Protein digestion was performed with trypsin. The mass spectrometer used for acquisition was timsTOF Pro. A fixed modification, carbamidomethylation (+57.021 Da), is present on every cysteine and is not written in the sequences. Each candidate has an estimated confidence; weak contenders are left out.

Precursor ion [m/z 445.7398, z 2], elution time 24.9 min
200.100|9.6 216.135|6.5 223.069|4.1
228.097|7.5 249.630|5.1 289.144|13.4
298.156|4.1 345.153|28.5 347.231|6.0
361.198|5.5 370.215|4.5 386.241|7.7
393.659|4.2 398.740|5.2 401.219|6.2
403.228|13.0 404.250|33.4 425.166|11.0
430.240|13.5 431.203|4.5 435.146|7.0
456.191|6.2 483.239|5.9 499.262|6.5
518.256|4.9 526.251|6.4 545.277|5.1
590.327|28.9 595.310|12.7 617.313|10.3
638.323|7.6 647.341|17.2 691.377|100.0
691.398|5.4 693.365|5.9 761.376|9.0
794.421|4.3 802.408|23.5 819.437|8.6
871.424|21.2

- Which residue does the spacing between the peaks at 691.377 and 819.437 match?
  Gap of 128.060 observed, consistent with residue mass 128.059 for glutamine (Q).

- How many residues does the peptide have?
  Length: 8 residues.

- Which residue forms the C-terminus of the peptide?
  Lysine, K.

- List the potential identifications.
  AQTWGLSK
Confidence: very strong

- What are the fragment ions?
  347.231 = y3; 404.250 = y4; 590.327 = y5; 691.377 = y6; 819.437 = y7; 200.100 = b2; 216.135 = y2-H2O; 386.241 = y4-H2O; 802.408 = y7-NH3; 401.219 = y7-H2O^2+; 526.251 = b5-H2O; 345.153 = int. TWG